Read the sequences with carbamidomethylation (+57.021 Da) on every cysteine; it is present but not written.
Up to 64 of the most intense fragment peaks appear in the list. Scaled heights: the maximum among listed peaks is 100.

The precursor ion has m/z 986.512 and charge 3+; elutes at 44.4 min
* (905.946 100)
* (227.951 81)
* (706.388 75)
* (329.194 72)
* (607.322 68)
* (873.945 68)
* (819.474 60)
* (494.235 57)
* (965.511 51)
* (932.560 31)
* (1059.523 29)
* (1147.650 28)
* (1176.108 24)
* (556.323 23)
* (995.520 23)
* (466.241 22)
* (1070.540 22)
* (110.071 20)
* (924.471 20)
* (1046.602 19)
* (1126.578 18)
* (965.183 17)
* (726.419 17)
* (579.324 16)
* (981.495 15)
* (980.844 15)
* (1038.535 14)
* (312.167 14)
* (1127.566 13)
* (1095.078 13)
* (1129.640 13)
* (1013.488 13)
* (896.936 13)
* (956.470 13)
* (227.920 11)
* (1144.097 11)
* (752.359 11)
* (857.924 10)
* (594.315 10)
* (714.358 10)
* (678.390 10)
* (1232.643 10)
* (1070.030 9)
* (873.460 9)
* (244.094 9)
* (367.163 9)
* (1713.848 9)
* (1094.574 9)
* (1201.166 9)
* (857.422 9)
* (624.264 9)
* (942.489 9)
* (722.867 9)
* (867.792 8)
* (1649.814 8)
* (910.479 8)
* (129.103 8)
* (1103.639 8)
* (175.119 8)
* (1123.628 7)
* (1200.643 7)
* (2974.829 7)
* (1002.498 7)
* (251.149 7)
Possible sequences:
* DAGLHLVLINTPPGDQEKGEM[+15.9949]GLGAVPGR (very strong, 99%)
Elemental formula: C127H209N37O42S; Monoisotopic mass: 2956.5077 Da; Share of listed intensity explained: 83%; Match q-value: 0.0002; Source protein: Hydroxypyruvate isomerase isoform X1 (Hyi, A0AAX6QBC1); Protein positions: 176-204; Neutral mass: 2956.514 Da; Order not fixed by the main ion series: D1-G3, L4-H5, P13-D15, Q16-E17, G22-L23, G24-V26, P27-G28
Fragment annotation:
- y18++, 905.95
- b7, 706.39
- y3, 329.19
- b6, 607.32
- y18-CH4SO++, 873.95
- b8, 819.47
- b5, 494.24
- precursor-CH4SO+++ M+1, 965.51
- b9, 932.56
- y11, 1059.52
- b11, 1147.65
- y23++, 1176.11
- y6, 556.32
- a5, 466.24
- y21++ M+1, 1070.54
- H immonium, 110.07
- y19-CH4SO++, 924.47
- b10, 1046.60
- y22++, 1126.58
- precursor-CH4SO+++, 965.18
- y8, 726.42
- a6, 579.32
- y20-CH4SO++, 981.50
- precursor-NH3+++, 980.84
- y3-NH3, 312.17
- y22-CH4SO++ M+1, 1095.08
- b11-H2O, 1129.64
- y20++, 1013.49
- y18-H2O++, 896.94
- y19++, 956.47
- y17++ M+1, 857.92
- y12++, 594.32
- y14-NH3++, 714.36
- a7, 678.39
- y24++, 1232.64
- y21++, 1070.03
- y9, 873.46
- b3, 244.09
- PPGD internal, 367.16
- y22-CH4SO++, 1094.57
- y17++, 857.42
- PPGDQE internal, 624.26
- y14++, 722.87
- y1, 175.12
- y12-CH4SO, 1123.63
- y24-CH4SO++, 1200.64
- y10, 1002.50
- LH internal, 251.15

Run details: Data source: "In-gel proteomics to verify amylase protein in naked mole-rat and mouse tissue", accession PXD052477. Species in the dataset: Mus musculus and Heterocephalus glaber. The sample: extract: in-gel tryptic digest. Digestion protease: trypsin. MS2 spectra: HCD, acquired on Orbitrap Exploris 480.